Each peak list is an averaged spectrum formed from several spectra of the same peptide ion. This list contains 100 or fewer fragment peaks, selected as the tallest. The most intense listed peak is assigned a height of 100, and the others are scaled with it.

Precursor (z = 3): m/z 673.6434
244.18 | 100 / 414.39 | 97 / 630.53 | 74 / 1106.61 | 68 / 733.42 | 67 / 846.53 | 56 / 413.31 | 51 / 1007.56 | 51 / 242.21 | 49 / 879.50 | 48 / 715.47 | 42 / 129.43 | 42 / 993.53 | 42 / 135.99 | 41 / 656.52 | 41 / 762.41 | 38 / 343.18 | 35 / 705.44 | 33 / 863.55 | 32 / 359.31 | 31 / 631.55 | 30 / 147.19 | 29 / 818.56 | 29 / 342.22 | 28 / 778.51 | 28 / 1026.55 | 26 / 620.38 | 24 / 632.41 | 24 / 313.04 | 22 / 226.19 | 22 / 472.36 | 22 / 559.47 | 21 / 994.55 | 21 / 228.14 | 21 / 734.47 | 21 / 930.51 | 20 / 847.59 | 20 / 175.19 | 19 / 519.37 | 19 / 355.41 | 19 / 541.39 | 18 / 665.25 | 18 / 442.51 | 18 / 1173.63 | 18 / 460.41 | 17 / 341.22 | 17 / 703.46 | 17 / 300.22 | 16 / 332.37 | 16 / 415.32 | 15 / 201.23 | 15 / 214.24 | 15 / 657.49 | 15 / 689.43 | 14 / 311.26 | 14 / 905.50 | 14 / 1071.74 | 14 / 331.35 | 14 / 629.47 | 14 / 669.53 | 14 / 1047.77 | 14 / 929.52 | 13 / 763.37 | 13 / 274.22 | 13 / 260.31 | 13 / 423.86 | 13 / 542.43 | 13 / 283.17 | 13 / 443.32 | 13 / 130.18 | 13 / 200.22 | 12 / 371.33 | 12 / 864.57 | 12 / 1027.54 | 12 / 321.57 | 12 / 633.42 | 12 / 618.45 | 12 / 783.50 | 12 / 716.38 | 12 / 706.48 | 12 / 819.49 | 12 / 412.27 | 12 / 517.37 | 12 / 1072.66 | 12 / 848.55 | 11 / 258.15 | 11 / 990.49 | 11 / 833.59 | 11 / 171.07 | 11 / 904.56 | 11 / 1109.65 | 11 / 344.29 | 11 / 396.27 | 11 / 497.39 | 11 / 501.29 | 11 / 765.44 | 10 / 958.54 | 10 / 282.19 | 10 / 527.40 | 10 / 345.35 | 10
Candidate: RSDIC(cam)TIM(ox)YTSGTTGDPK (confidence 98%)
Mods: carbamidomethylation on C5 and oxidation on M8; Formula: C82H135N23O32S2; Monoisotopic mass: 2017.9085 Da; Stretches of unproven order: R1-I4, C5-T6, S11-G12, T14-G15, D16-P17
Fragment matches: 244.18 is b2 or y2, 733.42 is b6, 846.53 is b7, 879.50 is b16-H2O++ or y16-H2O++, 993.53 is b8, 135.99 is imm. Y, 762.41 is y8, 705.44 is a6, 863.55 is y9, 359.31 is y3, 147.19 is y1, 342.22 is b3-NH3 or y3-NH3, 1026.55 is y10, 226.19 is b2-H2O or y2-H2O, 472.36 is b4, 994.55 is b8 iso1, 734.47 is b6 iso1, 847.59 is b7 iso1, 1173.63 is y11, 341.22 is b3-H2O or y3-H2O, 629.47 is b10++, 763.37 is y8 iso1, 130.18 is y1-NH3, 864.57 is y9 iso1, 1027.54 is y10 iso1, 618.45 is y6, 517.37 is y5, 497.39 is b8++

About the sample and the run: This one is from Zea mays. Fragmentation mode: HCD. Fragment masses are of low resolution, good to about 0.5 m/z.